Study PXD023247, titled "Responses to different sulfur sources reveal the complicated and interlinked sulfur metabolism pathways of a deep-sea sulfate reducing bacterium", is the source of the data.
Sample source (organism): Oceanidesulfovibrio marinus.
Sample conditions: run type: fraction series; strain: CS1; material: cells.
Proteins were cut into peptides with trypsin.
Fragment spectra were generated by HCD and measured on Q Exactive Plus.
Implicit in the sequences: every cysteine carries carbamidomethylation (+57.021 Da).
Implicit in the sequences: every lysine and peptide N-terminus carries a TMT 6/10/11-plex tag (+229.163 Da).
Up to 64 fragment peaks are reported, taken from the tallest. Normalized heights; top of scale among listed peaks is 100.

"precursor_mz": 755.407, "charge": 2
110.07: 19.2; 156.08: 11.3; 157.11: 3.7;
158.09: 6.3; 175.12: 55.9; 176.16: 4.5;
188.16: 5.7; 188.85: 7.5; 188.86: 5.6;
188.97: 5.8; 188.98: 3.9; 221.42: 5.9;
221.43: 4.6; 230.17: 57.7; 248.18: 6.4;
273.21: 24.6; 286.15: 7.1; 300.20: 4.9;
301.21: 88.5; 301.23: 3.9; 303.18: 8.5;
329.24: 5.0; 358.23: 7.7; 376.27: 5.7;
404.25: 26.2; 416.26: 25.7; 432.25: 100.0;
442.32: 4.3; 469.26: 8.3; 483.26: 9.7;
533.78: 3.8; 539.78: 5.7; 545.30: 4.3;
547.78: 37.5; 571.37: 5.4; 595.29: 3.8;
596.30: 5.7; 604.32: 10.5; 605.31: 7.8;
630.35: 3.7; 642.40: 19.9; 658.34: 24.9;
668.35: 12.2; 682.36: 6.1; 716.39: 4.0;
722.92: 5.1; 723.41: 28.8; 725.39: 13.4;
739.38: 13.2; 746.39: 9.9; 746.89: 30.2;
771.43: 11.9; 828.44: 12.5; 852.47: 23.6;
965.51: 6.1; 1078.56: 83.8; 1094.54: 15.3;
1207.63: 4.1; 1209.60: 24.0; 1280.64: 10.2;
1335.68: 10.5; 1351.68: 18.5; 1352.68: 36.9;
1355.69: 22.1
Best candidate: AMPELGHEIQR
Match confidence: 0.99
Runners-up: -
Monoisotopic mass: 1508.7972 Da
Organism: Oceanidesulfovibrio marinus
Ion assignments: {"b_2": 432.25, "b_1": 301.21, "y_9": 1078.56, "cleaved tag": 230.17, "y_1": 175.12, "b_8^2+": 547.78, "precursor-17^2+": 746.89, "a_2": 404.25, "y_3": 416.26, "b_4": 658.34, "a_1": 273.21, "y_10": 1209.60, "y_7": 852.47, "H immonium": 110.07, "b_8": 1094.54, "y_6": 739.38, "b_6": 828.44, "b_10^2+": 668.35, "b_5": 771.43, "b_9^2+": 604.32, "b_7^2+": 483.26, "y_2": 303.18, "y_10^2+": 605.31, "y_2-17": 286.15, "y_1-17": 158.09, "b_7": 965.51, "y_5": 682.36, "y_9^2+": 539.78, "y_10-18^2+": 596.30, "y_4": 545.30, "b_9": 1207.63, "y_1-18": 157.11, "a_4": 630.35}